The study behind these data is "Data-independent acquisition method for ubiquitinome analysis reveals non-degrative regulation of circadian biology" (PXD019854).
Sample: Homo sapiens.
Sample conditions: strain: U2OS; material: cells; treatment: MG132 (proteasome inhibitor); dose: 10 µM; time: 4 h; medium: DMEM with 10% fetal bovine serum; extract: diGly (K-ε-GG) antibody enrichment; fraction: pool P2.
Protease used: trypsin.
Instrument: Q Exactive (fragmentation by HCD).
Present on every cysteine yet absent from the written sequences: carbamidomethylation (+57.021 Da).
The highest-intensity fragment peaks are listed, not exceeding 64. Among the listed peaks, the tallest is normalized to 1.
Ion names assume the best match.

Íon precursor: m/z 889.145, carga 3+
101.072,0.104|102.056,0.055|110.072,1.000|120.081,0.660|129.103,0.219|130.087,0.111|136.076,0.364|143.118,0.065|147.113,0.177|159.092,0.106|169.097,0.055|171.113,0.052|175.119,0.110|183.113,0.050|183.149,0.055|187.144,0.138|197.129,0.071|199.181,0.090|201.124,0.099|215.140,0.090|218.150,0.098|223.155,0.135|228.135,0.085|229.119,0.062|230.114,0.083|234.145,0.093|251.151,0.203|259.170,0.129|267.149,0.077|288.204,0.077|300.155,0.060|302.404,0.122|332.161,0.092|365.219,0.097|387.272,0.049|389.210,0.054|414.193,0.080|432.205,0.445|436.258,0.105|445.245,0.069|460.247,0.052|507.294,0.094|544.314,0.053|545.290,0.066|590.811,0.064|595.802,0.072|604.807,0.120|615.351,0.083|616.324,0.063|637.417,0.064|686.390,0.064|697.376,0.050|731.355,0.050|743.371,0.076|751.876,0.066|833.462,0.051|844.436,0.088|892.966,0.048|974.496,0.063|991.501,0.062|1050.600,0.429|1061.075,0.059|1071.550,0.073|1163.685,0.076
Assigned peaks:
147.11  y1
218.15  y2
365.22  y3
183.11  y3++
436.26  y4
507.29  y5
1050.60  y10
1163.69  y11
1061.08  y20++
432.21  b3
545.29  b4
616.32  b5
731.36  b6
844.44  b7
991.50  b8
751.88  b13++
129.10  y1-H2O
130.09  y1-NH3
201.12  y2-NH3
414.19  b3-H2O
267.15  a2
143.12  VA-CO internal
169.10  PA internal
171.11  VA internal
223.16  HL-CO internal
229.12  DL internal
251.15  HL internal
300.16  LAD internal
332.16  PAY internal
445.25  LPAY internal
544.31  PAYLV internal
615.35  PAYLVA internal
110.07  H immonium
120.08  F immonium
136.08  Y immonium
Peptide: FFHLADLFLSSSHLPAYLVAAFAK (prob. 0.99)
Molecular formula: C131H189N29O31
Calculated monoisotopic mass: 2664.4104 Da
Backbone bonds with an ion: 13 of 23
Protein: Nucleolar complex protein 4 homolog (NOC4L, Q9BVI4)
Taxon: Homo sapiens